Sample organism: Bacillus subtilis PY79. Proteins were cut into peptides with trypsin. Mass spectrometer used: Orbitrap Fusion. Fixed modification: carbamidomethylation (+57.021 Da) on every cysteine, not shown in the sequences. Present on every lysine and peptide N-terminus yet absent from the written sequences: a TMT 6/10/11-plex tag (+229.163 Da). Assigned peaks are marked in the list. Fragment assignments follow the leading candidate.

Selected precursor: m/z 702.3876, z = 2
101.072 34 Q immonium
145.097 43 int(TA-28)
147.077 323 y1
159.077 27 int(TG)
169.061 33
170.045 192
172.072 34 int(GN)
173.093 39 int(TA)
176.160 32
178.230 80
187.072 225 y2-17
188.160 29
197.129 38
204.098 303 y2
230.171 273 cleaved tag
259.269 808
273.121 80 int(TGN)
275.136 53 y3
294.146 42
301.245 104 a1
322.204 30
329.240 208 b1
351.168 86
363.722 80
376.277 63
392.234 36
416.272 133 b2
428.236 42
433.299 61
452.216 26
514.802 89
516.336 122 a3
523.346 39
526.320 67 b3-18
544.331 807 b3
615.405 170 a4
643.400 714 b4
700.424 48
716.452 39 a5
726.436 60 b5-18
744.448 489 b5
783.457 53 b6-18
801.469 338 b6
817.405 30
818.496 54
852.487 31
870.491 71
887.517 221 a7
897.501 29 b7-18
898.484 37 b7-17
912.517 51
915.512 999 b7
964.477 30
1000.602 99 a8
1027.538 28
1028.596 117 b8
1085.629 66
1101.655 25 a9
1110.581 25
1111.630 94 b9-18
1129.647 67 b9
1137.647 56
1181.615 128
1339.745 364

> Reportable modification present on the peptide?
No reportable modification.

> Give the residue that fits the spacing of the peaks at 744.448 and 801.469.
The two peaks differ by 57.021; this matches glycine (G), residue mass 57.021.

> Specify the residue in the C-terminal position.
Q (glutamine).

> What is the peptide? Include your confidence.
#1 VSQVTGNLTAGQ (99%)

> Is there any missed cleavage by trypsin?
None were missed.

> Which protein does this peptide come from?
Uncharacterized protein YhcB (yhcB, P54586), residues 165 to 176.

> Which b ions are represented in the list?
b1, b2, b3, b4, b5, b6, b7, b8 and b9.